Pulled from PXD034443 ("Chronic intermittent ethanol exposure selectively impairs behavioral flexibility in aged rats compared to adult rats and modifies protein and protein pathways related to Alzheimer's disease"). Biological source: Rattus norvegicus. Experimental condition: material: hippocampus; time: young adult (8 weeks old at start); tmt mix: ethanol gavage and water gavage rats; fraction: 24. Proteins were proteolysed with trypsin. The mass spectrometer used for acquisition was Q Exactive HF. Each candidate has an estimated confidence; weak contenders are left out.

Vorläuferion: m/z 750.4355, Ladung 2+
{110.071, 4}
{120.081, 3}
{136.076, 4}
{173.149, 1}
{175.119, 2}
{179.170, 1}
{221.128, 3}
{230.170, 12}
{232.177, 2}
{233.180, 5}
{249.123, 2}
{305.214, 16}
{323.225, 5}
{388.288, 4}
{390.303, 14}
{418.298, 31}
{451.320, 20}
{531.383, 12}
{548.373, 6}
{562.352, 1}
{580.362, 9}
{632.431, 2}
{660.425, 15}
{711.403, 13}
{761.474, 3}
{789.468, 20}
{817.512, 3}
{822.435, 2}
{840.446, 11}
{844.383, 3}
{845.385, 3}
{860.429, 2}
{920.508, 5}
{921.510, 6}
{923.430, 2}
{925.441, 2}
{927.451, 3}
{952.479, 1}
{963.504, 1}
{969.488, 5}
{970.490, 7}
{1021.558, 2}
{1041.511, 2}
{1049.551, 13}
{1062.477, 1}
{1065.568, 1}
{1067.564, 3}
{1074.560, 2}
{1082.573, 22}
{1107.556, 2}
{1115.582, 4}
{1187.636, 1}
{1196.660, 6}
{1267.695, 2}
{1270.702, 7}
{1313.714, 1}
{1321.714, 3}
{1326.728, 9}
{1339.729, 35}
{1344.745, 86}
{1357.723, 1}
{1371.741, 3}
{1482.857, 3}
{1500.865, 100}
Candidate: (+304.21)-ILEEMEK(+304.21) [0.90]; alternatively (+304.21)-LLEEMEK(+304.21) [0.10]
These differ only by I and L, which have the same mass.
Modifications: a TMTpro tag on the N-terminus and a TMTpro tag on K7
Calculated monoisotopic mass: 1498.8562 Da
Precursor mass error: +0.2 ppm
Backbone bonds with an ion: 6 of 6
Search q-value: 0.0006
Neutral mass: 1498.856 Da
Marked peaks, assuming the first: 305.214 = cleaved tag | 390.303 = a1 | 418.298 = b1 | 451.320 = y1 | 531.383 = b2 | 562.352 = y2-H2O | 580.362 = y2 | 632.431 = a3 | 660.425 = b3 | 711.403 = y3 | 761.474 = a4 | 789.468 = b4 | 822.435 = y4-H2O | 840.446 = y4 | 920.508 = b5 | 969.488 = y5 | 1021.558 = a6 | 1049.551 = b6 | 1082.573 = y6